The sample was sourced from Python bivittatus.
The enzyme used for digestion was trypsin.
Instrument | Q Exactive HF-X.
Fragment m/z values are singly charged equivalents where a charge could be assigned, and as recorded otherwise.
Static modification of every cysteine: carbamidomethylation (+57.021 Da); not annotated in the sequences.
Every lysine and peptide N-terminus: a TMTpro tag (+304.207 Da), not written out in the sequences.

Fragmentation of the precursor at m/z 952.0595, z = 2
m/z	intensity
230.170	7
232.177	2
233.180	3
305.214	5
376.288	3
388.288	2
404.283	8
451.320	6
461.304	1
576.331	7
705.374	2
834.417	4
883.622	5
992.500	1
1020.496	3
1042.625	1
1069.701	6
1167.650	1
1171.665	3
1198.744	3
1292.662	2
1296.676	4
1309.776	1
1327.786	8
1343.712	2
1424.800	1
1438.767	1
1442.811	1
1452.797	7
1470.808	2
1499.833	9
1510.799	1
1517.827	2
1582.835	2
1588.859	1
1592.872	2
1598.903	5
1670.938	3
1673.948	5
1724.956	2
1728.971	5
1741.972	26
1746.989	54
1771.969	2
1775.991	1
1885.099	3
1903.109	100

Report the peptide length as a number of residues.
Residue count: 8.

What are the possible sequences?
1. VGDEEWKK (prob. 99%)

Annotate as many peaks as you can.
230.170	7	?
232.177	2	?
233.180	3	?
305.214	5	tag ion
376.288	3	a1
388.288	2	?
404.283	8	b1
451.320	6	y1
461.304	1	b2
576.331	7	b3
705.374	2	b4
834.417	4	b5
883.622	5	y2
992.500	1	a6
1020.496	3	b6
1042.625	1	?
1069.701	6	y3
1167.650	1	?
1171.665	3	?
1198.744	3	y4
1292.662	2	?
1296.676	4	?
1309.776	1	y5-18
1327.786	8	y5
1343.712	2	?
1424.800	1	y6-18
1438.767	1	?
1442.811	1	y6
1452.797	7	b7
1470.808	2	?
1499.833	9	y7
1510.799	1	?
1517.827	2	?
1582.835	2	?
1588.859	1	?
1592.872	2	?
1598.903	5	?
1670.938	3	?
1673.948	5	?
1724.956	2	?
1728.971	5	?
1741.972	26	?
1746.989	54	?
1771.969	2	?
1775.991	1	?
1885.099	3	?
1903.109	100	p

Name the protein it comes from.
Titin (TTN, A0A9F5I8Y1), residues 16449 to 16456.

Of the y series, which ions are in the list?
y1, y2, y3, y4, y5, y6 and y7.

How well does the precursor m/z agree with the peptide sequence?
That is an error of +0.6 ppm, since the calculated m/z is 952.0589.